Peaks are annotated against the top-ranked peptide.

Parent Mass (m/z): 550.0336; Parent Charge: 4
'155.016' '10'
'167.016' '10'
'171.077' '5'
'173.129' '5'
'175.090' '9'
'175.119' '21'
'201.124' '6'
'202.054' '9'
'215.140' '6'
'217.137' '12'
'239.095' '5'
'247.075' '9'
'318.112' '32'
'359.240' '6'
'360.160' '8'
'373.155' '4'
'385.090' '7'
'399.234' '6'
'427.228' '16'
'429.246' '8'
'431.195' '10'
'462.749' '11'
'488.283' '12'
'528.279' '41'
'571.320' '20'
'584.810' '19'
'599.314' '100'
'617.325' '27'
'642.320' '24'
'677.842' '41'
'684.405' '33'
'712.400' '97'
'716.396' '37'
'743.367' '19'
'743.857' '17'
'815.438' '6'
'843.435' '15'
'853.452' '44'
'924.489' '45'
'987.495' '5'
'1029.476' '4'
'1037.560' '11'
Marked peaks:
| m/z | ion |
|---|---|
| 599.314 | b5 |
| 712.400 | b6 |
| 924.489 | y8 |
| 853.452 | y7 |
| 677.842 | y12 2+ |
| 528.279 | b4 |
| 716.396 | y6 |
| 684.405 | a6 |
| 318.112 | internal MAD |
| 617.325 | y5 |
| 642.320 | y11 2+ |
| 175.119 | y1 |
| 571.320 | a5 |
| 743.367 | y13 2+ |
| 584.810 | y10 2+ |
| 427.228 | y7 2+ |
| 843.435 | b7 |
| 488.283 | y4 |
| 1037.560 | y9 |
| 462.749 | y8 2+ |
| 431.195 | internal LMAD |
| 247.075 | internal DM |
| 360.160 | internal DML |
| 399.234 | b3 |
| 359.240 | y3 |
Plausible peptides:
  RLEEALMADMLAHVEELAR [99%]
Calculated mass: 2196.1031 Da
Backbone bonds with an ion: 15 of 18
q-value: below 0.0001
Protein match: Methyl-CpG-binding domain protein 3 (Mbd3, Q9Z2D8)
Protein's organism: Mus musculus
Order not shown by the fragments: R1-E3, L17-A18

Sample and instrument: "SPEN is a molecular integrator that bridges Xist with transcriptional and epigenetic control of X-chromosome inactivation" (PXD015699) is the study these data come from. Species of origin: Mus musculus. Sample conditions: material: nuclear extract; extract: GFP-trap immunoprecipitate. Digested with trypsin. How were the spectra acquired? On Q Exactive HF-X, using HCD.